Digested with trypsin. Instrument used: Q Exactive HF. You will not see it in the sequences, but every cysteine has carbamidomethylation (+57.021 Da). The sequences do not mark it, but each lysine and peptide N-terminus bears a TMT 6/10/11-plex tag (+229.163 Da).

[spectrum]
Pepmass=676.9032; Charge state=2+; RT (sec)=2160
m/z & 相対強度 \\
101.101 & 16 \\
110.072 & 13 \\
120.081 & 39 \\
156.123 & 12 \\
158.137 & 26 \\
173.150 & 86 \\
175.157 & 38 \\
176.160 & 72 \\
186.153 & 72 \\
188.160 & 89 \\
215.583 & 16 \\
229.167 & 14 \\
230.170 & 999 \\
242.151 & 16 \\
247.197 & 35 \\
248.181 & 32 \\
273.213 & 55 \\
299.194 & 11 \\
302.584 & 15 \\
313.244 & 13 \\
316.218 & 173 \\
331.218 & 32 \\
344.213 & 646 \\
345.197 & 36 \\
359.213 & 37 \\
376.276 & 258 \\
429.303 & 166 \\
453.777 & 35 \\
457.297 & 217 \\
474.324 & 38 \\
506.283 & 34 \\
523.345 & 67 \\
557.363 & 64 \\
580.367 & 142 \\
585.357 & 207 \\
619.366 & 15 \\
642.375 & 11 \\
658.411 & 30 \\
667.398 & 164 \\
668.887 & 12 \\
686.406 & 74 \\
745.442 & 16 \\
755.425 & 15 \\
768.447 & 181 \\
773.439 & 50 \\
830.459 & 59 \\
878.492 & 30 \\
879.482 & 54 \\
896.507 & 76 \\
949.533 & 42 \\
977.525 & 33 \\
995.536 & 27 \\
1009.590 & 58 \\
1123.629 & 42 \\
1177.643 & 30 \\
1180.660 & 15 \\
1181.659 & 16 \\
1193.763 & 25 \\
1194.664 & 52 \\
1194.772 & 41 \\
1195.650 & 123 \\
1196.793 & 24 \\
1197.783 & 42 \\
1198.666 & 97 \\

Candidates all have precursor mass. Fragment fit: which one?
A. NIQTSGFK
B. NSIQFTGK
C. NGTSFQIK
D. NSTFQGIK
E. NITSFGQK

Option A, NIQTSGFK. Ion matches (b and y): 14 for A, 4 for B, 4 for C, 4 for D and 6 for E.

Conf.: almost certain, 99%
Annotation: F immonium (120.081) | cleaved tag (230.170) | internal IQ (242.151) | a1 (316.218) | b1 (344.213) | y1 (376.276) | a2 (429.303) | b2 (457.297) | y2 (523.345) | a3 (557.363) | y3 (580.367) | b3 (585.357) | a4 (658.411) | y4 (667.398) | b4 (686.406) | a5 (745.442) | b5-H2O (755.425) | y5 (768.447) | b5 (773.439) | b6 (830.459) | y6-H2O (878.492) | y6-NH3 (879.482) | y6 (896.507) | a7 (949.533) | b7 (977.525) | y7 (1009.590)